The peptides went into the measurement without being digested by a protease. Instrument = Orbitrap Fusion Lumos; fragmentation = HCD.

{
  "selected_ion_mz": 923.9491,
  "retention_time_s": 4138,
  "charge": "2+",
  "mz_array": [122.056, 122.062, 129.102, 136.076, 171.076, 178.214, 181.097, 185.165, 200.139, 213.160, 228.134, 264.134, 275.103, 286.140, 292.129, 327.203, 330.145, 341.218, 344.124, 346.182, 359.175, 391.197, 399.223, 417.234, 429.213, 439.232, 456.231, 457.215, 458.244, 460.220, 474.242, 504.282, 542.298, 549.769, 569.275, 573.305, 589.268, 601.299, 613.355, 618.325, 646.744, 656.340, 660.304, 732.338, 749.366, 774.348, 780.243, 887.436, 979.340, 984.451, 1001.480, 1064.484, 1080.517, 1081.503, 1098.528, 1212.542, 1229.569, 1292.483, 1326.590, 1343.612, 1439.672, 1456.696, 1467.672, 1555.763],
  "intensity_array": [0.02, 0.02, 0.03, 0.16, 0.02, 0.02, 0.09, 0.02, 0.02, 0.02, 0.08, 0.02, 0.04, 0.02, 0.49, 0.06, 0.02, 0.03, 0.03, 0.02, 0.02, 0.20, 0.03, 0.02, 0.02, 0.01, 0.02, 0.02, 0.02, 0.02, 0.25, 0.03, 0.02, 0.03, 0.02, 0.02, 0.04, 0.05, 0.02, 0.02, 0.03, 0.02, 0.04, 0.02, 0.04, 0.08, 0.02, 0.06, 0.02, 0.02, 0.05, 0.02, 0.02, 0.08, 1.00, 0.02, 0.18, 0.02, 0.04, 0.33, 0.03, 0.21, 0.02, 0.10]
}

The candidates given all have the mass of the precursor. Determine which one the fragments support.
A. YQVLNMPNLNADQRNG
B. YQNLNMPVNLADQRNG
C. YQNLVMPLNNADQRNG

Select A (YQVLNMPNLNADQRNG). Count the b and y ions that match: 18 for A, 7 for B and 13 for C.

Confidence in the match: confident
Fragment assignments: 136.076: Y immonium, 185.165: internal VL-28, 200.139: internal QV-28, 213.160: internal VL, 228.134: internal QV, 264.134: a2, 275.103: b2-17, 292.129: b2, 327.203: internal VLN, 341.218: internal QVL, 346.182: y3, 359.175: internal LNM, 391.197: b3, 439.232: internal PNLN, 456.231: y4-18, 457.215: y4-17, 458.244: internal VLNM, 474.242: y4, 504.282: b4, 549.769: y10^2+, 589.268: y5, 601.299: b5-17, 618.325: b5, 660.304: y6, 732.338: b6-17, 749.366: b6, 774.348: y7, 887.436: y8, 984.451: y9-17, 1001.480: y9, 1080.517: y10-18, 1081.503: y10-17, 1098.528: y10, 1212.542: y11-17, 1229.569: y11, 1326.590: y12-17, 1343.612: y12, 1439.672: y13-17, 1456.696: y13, 1555.763: y14